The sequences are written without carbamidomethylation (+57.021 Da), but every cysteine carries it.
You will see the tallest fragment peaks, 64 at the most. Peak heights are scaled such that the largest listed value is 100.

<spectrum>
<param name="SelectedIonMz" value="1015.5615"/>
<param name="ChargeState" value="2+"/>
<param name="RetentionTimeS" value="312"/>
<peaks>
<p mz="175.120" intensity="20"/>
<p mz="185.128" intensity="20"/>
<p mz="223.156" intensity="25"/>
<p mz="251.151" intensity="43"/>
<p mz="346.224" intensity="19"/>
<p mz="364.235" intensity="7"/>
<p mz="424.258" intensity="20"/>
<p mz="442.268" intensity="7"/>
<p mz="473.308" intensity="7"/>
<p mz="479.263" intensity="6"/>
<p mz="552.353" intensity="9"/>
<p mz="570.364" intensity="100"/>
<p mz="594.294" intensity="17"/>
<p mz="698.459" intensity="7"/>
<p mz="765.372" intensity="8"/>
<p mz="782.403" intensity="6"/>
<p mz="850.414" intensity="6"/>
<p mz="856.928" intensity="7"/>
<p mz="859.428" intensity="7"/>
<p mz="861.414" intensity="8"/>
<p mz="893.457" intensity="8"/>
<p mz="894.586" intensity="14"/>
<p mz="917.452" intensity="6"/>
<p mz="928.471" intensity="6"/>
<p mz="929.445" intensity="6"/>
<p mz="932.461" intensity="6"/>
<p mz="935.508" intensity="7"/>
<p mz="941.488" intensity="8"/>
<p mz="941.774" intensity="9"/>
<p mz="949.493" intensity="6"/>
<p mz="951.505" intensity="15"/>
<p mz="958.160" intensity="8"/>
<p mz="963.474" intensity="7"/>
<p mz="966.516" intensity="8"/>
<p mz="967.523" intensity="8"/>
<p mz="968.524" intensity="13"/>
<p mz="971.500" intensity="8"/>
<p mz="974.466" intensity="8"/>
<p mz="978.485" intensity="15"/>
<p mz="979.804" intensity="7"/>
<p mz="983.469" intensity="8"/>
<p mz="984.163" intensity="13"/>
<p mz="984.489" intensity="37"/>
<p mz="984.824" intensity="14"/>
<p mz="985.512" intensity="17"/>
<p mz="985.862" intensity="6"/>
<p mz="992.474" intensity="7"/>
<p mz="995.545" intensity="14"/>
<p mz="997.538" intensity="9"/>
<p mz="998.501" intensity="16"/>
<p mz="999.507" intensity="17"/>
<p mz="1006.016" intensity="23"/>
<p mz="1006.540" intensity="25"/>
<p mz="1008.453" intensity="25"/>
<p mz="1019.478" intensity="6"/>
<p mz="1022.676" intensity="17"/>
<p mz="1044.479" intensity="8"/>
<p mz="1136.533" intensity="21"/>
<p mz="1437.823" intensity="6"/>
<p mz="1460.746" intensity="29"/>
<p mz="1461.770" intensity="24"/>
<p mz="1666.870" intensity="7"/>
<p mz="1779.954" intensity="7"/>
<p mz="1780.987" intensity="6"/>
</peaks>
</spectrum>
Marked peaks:
473.308  y4
570.364  y5
698.459  y6
894.586  y8
1022.676  y9
1666.870  y15
1779.954  y16
251.151  b2
364.235  b3
479.263  b4
594.294  b5
1008.453  b9
1136.533  b10
1460.746  b13
552.353  y5-H2O
346.224  b3-H2O
223.156  a2
1006.540  p-H2O++
424.258  KPPT internal
Possible identities:
#1 HLLDDNGQDKPVKPPTKK	0.99
Mods: none | Molecular formula: C89H148N26O28 | Calculated monoisotopic mass: 2029.0956 Da | Protein match: Calpastatin (CAST, P20810) | Residues: 620-637 | Stretches of unproven order: H1-L2, N6-D9, P11-V12, P15-K18

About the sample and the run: Organism(s): Homo sapiens. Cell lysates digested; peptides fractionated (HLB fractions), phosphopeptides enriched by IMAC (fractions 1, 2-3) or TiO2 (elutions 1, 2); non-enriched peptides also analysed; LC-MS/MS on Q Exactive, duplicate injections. Experimental condition: material: cultured colon cancer cells; method: Q Exactive LC-MS/MS. Protein digestion was performed with trypsin. Peptide fragmentation: HCD.